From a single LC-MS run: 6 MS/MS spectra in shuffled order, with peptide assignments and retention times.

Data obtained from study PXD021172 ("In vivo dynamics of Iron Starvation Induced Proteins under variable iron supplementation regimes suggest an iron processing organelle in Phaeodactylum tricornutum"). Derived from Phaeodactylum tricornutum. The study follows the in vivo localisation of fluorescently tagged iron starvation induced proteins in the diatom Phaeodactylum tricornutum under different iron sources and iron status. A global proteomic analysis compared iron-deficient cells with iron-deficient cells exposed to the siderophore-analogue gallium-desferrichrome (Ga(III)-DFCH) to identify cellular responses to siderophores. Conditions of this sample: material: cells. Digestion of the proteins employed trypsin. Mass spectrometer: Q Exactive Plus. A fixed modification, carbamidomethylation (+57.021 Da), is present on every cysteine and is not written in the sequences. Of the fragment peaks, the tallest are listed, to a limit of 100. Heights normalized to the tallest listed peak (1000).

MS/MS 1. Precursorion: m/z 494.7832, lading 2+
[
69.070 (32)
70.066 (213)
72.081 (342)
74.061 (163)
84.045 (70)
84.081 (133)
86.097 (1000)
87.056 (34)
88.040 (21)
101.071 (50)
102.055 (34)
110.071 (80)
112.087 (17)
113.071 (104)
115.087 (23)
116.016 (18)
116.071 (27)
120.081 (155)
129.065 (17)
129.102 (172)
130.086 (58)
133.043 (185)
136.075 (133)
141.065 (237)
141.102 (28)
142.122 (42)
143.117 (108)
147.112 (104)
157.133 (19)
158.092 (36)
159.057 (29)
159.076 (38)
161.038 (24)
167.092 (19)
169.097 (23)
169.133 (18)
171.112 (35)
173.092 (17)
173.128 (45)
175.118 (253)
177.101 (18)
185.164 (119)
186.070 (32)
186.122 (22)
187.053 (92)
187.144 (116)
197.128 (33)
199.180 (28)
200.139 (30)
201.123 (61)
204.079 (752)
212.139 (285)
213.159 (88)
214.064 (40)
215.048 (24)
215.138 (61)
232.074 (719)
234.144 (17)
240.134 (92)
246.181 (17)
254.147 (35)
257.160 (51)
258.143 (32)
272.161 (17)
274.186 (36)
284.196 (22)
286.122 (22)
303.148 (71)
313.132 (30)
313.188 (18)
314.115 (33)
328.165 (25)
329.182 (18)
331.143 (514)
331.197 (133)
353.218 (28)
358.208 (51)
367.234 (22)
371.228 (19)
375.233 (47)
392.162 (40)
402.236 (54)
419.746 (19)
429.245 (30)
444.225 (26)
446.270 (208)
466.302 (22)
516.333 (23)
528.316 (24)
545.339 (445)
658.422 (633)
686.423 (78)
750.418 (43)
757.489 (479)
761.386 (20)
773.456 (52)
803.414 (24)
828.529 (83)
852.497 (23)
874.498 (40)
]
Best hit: CAVIVATVR [secure, 99%]
Identified fragments:
175.118: y(1)+
274.186: y(2)+
375.233: y(3)+
446.270: y(4)+
545.339: y(5)+
658.422: y(6)+
757.489: y(7)+
828.529: y(8)+
232.074: b(2)+
331.143: b(3)+
444.225: b(4)+
158.092: y(1)-NH3+
257.160: y(2)-NH3+
358.208: y(3)-NH3+
429.245: y(4)-NH3+
528.316: y(5)-NH3+
214.064: b(2)-H2O+
313.132: b(3)-H2O+
133.043: a(1)+
204.079: a(2)+
303.148: a(3)+
143.117: int(AV-CO)
171.112: int(AV)
173.092: int(AT)
173.128: int(TV-CO)
185.164: int(VI-CO)
201.123: int(TV)
213.159: int(VI)
254.147: int(VAT-H2O)
272.161: int(VAT)
284.196: int(AVI)
371.228: int(VATV)
72.081: Imm-V
74.061: Imm-T
86.097: Imm-L/I
112.087: Imm-R-NH3
RT: 29.5 min

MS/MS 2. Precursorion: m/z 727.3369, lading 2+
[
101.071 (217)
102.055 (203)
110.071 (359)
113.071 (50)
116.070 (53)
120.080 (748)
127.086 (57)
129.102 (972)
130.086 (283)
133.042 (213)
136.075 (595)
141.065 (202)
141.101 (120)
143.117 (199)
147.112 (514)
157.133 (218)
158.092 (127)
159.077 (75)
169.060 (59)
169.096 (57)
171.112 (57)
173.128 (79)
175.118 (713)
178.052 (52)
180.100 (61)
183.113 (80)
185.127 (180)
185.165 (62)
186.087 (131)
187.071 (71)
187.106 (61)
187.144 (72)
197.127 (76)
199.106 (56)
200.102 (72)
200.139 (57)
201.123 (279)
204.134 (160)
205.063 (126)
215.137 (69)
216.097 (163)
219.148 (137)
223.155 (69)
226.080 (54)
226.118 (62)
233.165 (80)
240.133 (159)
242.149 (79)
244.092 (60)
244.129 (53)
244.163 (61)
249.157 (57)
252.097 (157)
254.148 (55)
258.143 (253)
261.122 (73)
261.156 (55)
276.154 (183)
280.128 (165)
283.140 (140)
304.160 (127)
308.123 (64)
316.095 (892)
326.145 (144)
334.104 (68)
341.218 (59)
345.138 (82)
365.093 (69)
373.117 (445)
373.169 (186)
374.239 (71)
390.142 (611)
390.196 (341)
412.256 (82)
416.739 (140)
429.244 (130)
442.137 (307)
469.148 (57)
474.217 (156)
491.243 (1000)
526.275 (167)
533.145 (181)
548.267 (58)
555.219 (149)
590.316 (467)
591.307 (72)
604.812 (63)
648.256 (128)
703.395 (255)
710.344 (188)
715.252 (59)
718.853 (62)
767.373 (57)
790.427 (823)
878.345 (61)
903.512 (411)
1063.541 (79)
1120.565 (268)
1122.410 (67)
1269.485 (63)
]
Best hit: EGM[+15.9949]GCLSLVTNEK [secure, 99%]
Identified fragments:
147.112: y(1)+
276.154: y(2)+
390.196: y(3)+
491.243: y(4)+
590.316: y(5)+
703.395: y(6)+
790.427: y(7)+
903.512: y(8)+
1063.541: y(9)+
1120.565: y(10)+
187.071: b(2)+
334.104: b(3)+
129.102: y(1)-H2O+
130.086: y(1)-NH3+
258.143: y(2)-H2O+
373.169: y(3)-NH3+
474.217: y(4)-NH3+
169.060: b(2)-H2O+
316.095: b(3)-H2O+
373.117: b(4)-H2O+
533.145: b(5)-H2O+
102.055: a(1)+
159.077: a(2)+
345.138: int(TNE)
365.093: int(M[+15.9949]GC)
133.042: Imm-C(cam)
RT: 35.1 min

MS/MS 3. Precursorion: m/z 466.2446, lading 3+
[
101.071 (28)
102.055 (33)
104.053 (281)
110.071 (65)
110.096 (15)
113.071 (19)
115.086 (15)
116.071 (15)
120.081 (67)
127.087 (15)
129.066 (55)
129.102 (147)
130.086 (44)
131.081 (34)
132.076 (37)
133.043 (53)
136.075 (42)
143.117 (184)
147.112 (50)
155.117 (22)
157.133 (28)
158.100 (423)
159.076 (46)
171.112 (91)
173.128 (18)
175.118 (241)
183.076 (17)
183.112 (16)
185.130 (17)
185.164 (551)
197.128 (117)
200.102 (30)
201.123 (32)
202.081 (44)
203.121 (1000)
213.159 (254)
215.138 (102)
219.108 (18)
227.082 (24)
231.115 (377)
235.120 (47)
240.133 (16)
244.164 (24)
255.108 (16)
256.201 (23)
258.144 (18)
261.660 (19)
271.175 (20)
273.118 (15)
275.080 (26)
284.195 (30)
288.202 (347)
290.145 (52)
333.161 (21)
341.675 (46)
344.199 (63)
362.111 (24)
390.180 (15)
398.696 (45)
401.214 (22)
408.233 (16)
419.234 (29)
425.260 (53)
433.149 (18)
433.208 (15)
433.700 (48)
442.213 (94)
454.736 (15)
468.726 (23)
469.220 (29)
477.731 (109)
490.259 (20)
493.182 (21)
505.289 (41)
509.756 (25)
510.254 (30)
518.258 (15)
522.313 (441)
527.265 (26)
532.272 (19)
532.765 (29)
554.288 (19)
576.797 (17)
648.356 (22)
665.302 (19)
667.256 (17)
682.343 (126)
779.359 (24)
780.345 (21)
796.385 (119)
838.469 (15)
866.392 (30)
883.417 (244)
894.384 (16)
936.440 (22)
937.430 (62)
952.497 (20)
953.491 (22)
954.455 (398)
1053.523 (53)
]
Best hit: MVLVASNCPHLR [secure, 99%]
Identified fragments:
175.118: y(1)+
288.202: y(2)+
425.260: y(3)+
522.313: y(4)+
261.660: y(4)++
682.343: y(5)+
341.675: y(5)++
796.385: y(6)+
398.696: y(6)++
883.417: y(7)+
442.213: y(7)++
954.455: y(8)+
477.731: y(8)++
1053.523: y(9)+
527.265: y(9)++
231.115: b(2)+
344.199: b(3)+
271.175: y(2)-NH3+
408.233: y(3)-NH3+
505.289: y(4)-NH3+
333.161: y(5)-NH3++
779.359: y(6)-NH3+
390.180: y(6)-NH3++
866.392: y(7)-NH3+
433.208: y(7)-H2O++
433.700: y(7)-NH3++
936.440: y(8)-H2O+
937.430: y(8)-NH3+
468.726: y(8)-H2O++
469.220: y(8)-NH3++
518.258: y(9)-H2O++
203.121: a(2)+
131.081: int(AS-CO)
143.117: int(VA-CO)
159.076: int(AS)
171.112: int(VA)
185.164: int(VL-CO)
202.081: int(SN)
213.159: int(VL)
235.120: int(PH)
240.133: int(VAS-H2O)
255.108: int(ASN-H2O)
258.144: int(VAS)
273.118: int(ASN)
275.080: int(NC)
284.195: int(LVA)
362.111: int(SNC)
433.149: int(ASNC)
104.053: Imm-M
110.071: Imm-H
133.043: Imm-C(cam)
RT: 30.9 min

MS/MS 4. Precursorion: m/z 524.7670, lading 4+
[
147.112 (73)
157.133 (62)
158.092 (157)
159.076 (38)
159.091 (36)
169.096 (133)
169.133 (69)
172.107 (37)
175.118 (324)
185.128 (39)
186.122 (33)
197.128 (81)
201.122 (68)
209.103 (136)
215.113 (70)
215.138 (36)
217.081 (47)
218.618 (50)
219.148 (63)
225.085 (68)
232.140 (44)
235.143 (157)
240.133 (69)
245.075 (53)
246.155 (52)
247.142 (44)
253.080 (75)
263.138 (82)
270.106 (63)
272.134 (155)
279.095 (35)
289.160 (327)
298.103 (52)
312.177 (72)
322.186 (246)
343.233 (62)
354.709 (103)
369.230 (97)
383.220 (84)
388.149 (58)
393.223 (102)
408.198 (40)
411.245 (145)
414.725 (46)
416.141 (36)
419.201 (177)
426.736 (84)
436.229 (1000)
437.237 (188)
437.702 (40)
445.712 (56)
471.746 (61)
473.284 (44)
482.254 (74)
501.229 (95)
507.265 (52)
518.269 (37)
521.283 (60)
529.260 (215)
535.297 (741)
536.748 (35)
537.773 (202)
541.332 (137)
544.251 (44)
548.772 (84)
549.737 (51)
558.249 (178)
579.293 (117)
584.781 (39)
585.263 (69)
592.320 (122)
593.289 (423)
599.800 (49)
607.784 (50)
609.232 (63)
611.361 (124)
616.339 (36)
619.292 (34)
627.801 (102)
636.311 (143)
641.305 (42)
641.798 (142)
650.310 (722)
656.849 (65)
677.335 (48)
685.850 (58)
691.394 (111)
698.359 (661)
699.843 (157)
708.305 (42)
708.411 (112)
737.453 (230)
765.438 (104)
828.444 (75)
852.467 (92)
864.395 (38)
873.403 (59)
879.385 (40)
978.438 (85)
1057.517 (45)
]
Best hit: IAHAQAVHNDQNVYVFGGR [secure, 99%]
Identified fragments:
175.118: y(1)+
232.140: y(2)+
289.160: y(3)+
436.229: y(4)+
218.618: y(4)++
535.297: y(5)+
698.359: y(6)+
185.128: b(2)+
322.186: b(3)+
393.223: b(4)+
521.283: b(5)+
592.320: b(6)+
828.444: b(8)+
414.725: b(8)++
471.746: b(9)++
1057.517: b(10)+
529.260: b(10)++
593.289: b(11)++
650.310: b(12)++
699.843: b(13)++
158.092: y(1)-NH3+
215.113: y(2)-NH3+
272.134: y(3)-NH3+
419.201: y(4)-NH3+
518.269: y(5)-NH3+
584.781: b(11)-NH3++
641.798: b(12)-NH3++
157.133: a(2)+
209.103: int(AH)
219.148: int(VF-CO)
235.143: int(VY-CO)
247.142: int(VF)
263.138: int(VY)
408.198: int(AHAQ)
RT: 26.3 min

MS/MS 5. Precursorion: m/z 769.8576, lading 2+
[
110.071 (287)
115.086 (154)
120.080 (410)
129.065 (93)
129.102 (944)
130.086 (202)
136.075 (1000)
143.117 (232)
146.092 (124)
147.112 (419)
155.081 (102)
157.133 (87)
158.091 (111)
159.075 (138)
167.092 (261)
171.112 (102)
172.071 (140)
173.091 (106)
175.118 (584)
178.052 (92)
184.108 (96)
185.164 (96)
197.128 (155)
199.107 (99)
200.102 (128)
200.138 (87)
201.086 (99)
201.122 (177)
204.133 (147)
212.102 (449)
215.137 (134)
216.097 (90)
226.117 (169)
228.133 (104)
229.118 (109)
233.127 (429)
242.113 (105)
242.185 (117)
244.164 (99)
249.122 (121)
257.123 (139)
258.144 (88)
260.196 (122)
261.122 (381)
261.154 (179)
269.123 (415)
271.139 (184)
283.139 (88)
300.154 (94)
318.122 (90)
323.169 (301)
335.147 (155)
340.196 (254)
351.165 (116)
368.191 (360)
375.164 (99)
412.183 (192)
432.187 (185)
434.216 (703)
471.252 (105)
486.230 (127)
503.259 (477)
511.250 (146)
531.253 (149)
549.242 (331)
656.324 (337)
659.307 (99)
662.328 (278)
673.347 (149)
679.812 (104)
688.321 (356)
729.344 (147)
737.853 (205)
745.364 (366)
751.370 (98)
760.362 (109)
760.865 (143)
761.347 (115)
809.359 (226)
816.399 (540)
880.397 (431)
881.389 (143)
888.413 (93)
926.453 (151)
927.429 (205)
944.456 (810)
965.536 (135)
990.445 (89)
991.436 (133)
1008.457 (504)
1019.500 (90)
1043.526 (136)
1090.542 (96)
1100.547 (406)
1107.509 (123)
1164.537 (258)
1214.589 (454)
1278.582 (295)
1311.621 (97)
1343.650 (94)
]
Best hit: YPNGVQAM[+15.9949]IDVCR [secure, 99%]
Identified fragments:
175.118: y(1)+
335.147: y(2)+
434.216: y(3)+
549.242: y(4)+
662.328: y(5)+
809.359: y(6)+
880.397: y(7)+
1008.457: y(8)+
1164.537: y(10)+
1278.582: y(11)+
688.321: y(12)++
261.122: b(2)+
375.164: b(3)+
432.187: b(4)+
531.253: b(5)+
659.307: b(6)+
158.091: y(1)-NH3+
318.122: y(2)-NH3+
745.364: y(6)-CH4SO+
816.399: y(7)-CH4SO+
944.456: y(8)-CH4SO+
990.445: y(8)-H2O+
991.436: y(8)-NH3+
1043.526: y(9)-CH4SO+
1100.547: y(10)-CH4SO+
1214.589: y(11)-CH4SO+
656.324: y(12)-CH4SO++
679.812: y(12)-NH3++
233.127: a(2)+
503.259: a(5)+
737.853: precursor-CH4SO++
761.347: precursor-NH3++
269.123: int(PNG)
271.139: int(NGV)
368.191: int(PNGV)
136.075: Imm-Y
RT: 37.6 min

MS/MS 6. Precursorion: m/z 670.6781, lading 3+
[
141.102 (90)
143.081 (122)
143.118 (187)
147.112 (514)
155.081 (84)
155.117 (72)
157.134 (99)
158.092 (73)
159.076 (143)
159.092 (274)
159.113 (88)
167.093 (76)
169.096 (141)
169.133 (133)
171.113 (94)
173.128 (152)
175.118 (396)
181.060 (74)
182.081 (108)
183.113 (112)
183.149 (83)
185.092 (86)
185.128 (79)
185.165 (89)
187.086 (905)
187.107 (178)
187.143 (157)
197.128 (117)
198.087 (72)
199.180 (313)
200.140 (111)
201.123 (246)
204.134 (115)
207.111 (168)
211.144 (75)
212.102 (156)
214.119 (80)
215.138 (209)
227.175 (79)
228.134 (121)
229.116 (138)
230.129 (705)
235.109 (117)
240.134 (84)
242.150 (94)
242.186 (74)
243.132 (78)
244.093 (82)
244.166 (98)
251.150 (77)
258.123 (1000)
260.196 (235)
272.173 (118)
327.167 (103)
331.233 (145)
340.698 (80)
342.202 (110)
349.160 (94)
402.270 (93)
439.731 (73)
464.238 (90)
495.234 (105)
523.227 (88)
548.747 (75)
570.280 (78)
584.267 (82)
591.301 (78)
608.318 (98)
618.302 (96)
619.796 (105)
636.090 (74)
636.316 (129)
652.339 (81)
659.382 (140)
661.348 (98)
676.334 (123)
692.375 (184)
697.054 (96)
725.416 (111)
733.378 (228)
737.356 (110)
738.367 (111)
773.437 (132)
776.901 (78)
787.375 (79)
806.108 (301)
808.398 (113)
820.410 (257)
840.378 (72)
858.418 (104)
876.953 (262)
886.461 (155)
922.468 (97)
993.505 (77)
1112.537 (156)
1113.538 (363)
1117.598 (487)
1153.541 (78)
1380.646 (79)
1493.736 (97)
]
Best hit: AWLSSPNHPNYQAAAAAIK [secure, 99%]
Identified fragments:
147.112: y(1)+
260.196: y(2)+
331.233: y(3)+
402.270: y(4)+
1117.598: y(11)+
733.378: y(14)++
776.901: y(15)++
820.410: y(16)++
876.953: y(17)++
258.123: b(2)+
242.186: y(2)-H2O+
676.334: y(13)-NH3++
230.129: a(2)+
214.119: int(AAA)
349.160: int(PNH)
159.092: Imm-W
RT: 41.7 min